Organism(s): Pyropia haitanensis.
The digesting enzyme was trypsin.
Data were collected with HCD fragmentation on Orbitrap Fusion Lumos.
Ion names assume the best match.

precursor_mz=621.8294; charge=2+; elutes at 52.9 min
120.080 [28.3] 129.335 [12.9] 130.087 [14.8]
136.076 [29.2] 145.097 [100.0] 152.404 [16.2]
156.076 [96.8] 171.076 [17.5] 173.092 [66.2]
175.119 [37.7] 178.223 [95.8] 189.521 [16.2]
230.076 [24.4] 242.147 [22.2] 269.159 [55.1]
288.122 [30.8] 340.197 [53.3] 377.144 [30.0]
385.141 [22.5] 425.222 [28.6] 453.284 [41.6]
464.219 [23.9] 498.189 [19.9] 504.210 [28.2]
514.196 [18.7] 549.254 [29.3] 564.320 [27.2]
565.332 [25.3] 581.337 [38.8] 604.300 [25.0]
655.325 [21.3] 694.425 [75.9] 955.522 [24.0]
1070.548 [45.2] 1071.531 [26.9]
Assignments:
156.076 y1
269.159 y2
340.197 y3
453.284 y4
581.337 y5
694.425 y6
955.522 y8
1070.548 y9
173.092 b2
288.122 b3
564.320 y5-17
385.141 b4-17
145.097 a2
230.076 internal-DN
242.147 internal-LQ
377.144 internal-DNF
120.080 Imm-F
Suggested sequence: TADNFLQLALH, very strong
Modified residues: none
Elemental formula: C56H87N15O17
Error: +3.1 ppm
Explained intensity: 62%
Specificity: one end was not made by the enzyme